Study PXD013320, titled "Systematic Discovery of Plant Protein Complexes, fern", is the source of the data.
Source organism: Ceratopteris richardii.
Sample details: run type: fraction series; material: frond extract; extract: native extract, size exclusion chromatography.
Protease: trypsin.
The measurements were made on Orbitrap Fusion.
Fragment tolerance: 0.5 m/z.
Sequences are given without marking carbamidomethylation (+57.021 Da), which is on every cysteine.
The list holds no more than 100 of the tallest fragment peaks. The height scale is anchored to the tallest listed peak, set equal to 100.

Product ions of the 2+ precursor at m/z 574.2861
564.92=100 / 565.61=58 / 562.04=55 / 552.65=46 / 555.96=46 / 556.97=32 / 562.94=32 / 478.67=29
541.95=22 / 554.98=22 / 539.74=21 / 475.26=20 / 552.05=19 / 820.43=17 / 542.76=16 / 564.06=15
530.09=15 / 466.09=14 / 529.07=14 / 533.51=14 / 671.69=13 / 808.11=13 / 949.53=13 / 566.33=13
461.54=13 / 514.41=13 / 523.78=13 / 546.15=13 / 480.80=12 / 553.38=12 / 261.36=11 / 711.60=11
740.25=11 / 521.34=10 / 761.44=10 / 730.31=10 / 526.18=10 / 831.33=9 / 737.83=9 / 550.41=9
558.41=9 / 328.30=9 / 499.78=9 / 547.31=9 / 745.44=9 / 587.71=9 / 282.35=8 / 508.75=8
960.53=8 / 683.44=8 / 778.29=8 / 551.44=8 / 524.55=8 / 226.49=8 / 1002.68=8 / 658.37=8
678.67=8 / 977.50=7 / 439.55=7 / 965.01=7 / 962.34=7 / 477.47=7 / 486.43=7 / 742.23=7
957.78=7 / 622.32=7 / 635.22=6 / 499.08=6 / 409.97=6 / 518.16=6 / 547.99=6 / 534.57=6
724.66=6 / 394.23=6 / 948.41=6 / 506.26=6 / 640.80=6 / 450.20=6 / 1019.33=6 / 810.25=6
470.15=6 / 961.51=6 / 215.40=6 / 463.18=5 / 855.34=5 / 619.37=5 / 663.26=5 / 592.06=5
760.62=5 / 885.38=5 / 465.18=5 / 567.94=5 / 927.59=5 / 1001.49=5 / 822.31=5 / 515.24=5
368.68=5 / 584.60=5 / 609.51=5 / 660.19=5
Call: TPEDLDAMKK (confidence 95%)
Modified residues: none | Calculated mass: 1146.5591 Da | Precursor error: -1.2 ppm | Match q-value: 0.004 | Protein's organism: Ceratopteris richardii | Measured neutral mass: 1146.558 Da
Fragment annotation: 328.30 (b3); 475.26 (y8(2+)); 477.47 (y4); 523.78 (y9(2+)); 564.92 (precursor-H2O(2+)); 742.23 (b7); 820.43 (y7); 855.34 (b8-H2O); 949.53 (y8); 1001.49 (b9)